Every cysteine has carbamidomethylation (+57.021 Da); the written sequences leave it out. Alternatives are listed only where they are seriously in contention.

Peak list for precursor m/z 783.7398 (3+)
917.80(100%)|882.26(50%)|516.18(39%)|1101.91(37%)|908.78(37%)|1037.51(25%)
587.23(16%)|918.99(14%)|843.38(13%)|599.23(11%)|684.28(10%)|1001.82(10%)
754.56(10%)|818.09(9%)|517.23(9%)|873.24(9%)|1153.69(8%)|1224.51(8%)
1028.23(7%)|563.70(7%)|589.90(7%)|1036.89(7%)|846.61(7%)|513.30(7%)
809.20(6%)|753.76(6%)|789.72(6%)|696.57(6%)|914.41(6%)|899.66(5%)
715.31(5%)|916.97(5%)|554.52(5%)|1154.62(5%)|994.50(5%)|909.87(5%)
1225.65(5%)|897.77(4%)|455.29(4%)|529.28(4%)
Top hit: KLATVPTGGAASAAPAAAAGGAAPAAEE, probability 0.90
PTMs: none | Mass error: +0.2 ppm | Matched intensity: 71% | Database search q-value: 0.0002 | Protein: Large ribosomal subunit protein P2A (rpp201, P08094) | Position in protein: 61-88 | Organism: Schizosaccharomyces pombe
Marked peaks: 513.30 = b5, 516.18 = y5, 517.23 = y5 13C, 587.23 = y6, 589.90 = b14-H2O^2+, 599.23 = b14^2+, 715.31 = y8, 818.09 = b20^2+, 843.38 = y10, 846.61 = b21^2+, 873.24 = b22-H2O^2+ or b22-NH3^2+, 882.26 = b22^2+, 914.41 = y11, 917.80 = b23^2+, 1001.82 = b25^2+, 1037.51 = b12-NH3 or b26^2+, 1101.91 = b27^2+, 1153.69 = y14, 1154.62 = y14 13C, 1224.51 = y15, 1225.65 = y15 13C

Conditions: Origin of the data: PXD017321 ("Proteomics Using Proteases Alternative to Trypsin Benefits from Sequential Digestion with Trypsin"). Sample organism: Schizosaccharomyces pombe OY26. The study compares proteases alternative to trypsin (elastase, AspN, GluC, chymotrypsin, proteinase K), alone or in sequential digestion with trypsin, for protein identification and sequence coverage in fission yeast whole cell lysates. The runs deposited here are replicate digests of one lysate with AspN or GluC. Conditions of this sample: strain: oy26; material: whole cell lysate; extract: in-gel digest with GluC. The protease here was Glu-C. Instrument and fragmentation method: LTQ Orbitrap Elite, CID. MS2 resolution: low (0.5 m/z tolerance).